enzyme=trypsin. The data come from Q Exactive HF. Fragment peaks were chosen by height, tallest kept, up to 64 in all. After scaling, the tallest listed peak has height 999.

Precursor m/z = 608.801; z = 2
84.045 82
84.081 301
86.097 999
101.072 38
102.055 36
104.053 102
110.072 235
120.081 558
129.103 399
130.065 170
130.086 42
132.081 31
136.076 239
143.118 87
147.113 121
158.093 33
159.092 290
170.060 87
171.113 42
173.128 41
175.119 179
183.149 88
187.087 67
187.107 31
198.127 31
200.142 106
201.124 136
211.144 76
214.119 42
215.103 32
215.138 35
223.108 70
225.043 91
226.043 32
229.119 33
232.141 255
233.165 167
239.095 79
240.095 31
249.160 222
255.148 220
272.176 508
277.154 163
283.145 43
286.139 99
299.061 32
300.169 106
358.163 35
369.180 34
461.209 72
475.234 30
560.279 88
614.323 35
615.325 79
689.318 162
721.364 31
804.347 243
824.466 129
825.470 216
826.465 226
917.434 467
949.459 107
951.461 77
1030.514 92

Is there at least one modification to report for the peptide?
No, none to report.

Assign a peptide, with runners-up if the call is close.
1. WLLDEVNDGR - 0.99

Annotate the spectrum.
175.119 (y1), 232.141 (y2), 461.209 (y4), 560.279 (y5), 689.318 (y6), 804.347 (y7), 917.434 (y8), 1030.514 (y9), 300.169 (b2), 158.093 (y1-NH3), 272.176 (a2), 358.163 (int LDE), 84.045 (imm(E-H2O)), 86.097 (imm(L/I)), 102.055 (imm(E)), 159.092 (imm(W))

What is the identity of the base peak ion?
m/z 86.097 is assigned as imm(L/I), that is, the immonium ion of leucine or isoleucine.

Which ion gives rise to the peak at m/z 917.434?
The signal at m/z 917.434 is annotated y8: the last 8 residues (LDEVNDGR), charge 1+.

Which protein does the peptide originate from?
Cadherin domain-containing protein (DPMN_047793, A0A9D4D9H9), residues 456 to 465.

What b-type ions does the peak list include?
b2.